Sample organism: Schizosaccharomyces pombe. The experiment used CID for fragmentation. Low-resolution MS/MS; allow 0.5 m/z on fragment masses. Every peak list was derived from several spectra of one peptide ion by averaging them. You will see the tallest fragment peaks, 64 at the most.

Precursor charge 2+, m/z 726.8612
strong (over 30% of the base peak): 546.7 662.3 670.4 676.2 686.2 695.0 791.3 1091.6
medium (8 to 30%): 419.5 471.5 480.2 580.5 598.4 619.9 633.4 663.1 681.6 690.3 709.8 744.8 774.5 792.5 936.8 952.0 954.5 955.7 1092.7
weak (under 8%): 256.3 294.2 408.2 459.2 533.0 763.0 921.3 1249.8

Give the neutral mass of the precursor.
1451.708 Da, from (m/z − 1.00728) × 2.

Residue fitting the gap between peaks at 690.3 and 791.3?
Gap 101.0: threonine (T), residue mass 101.0.

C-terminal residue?
Lysine, K.

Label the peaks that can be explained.
633.4 is y6, 690.3 is y7, 791.3 is y8, 954.5 is y9, 1091.6 is y10, 546.7 is y10^2+, 619.9 is y11^2+, 670.4 is y12^2+, 662.3 is b5, 921.3 is b8, 774.5 is y8-NH3, 1092.7 is y10 isotope

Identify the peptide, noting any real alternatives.
1. ITM(+15.99)HYTGTLTNGK: firm

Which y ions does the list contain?
y6, y7, y8, y9, y10, y11 and y12.

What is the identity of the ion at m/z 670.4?
m/z 670.4 is labelled y12^2+, which refers to the last 12 residues (TMHYTGTLTNGK), charge 2+.

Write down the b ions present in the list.
b5 and b8.

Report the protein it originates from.
Peptidyl-prolyl cis-trans isomerase (fkh1, O42993), residues 23 to 35.